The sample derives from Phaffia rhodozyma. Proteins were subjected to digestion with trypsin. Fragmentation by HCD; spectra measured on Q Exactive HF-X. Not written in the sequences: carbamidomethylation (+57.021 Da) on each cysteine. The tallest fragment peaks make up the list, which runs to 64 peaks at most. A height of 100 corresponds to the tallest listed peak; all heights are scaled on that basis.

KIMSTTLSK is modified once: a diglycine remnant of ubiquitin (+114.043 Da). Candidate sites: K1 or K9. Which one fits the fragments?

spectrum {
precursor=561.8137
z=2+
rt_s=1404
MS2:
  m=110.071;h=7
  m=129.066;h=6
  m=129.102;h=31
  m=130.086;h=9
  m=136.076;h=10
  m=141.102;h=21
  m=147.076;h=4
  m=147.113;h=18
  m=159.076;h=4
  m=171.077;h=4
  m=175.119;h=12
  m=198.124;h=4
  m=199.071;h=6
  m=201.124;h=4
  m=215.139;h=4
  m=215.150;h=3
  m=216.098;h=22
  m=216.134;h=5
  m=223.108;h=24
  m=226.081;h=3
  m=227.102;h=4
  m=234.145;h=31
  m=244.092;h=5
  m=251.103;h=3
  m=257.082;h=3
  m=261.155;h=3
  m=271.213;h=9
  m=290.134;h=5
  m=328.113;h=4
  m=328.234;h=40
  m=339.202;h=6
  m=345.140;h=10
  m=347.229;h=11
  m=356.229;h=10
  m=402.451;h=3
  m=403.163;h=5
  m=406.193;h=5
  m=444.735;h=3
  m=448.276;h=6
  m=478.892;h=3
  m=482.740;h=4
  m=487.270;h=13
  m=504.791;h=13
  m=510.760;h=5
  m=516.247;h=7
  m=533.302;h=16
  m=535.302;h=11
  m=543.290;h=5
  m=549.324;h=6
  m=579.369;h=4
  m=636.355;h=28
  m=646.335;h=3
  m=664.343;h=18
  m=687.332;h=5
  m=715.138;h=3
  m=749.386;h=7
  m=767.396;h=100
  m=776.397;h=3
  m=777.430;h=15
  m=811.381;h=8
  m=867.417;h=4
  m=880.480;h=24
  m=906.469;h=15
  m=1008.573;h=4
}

Ion(s) y_2 at 234.145, y_6 at 636.355 and y_7 at 767.396: match for K1, no match for K9. Site: K1. Peptide: K[GG]IMSTTLSK.

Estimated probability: 99%
Explained peaks:
- 129.102: y_1-H2O
- 130.086: y_1-NH3
- 147.113: y_1
- 201.124: LS internal
- 215.139: TL internal
- 215.150: a_1
- 216.134: y_2-H2O
- 234.145: y_2
- 290.134: STT internal
- 328.234: a_2
- 339.202: b_2-NH3
- 347.229: y_3
- 356.229: b_2
- 448.276: y_4
- 487.270: b_3
- 549.324: y_5
- 636.355: y_6
- 749.386: y_7-H2O
- 767.396: y_7
- 776.397: b_6
- 880.480: y_8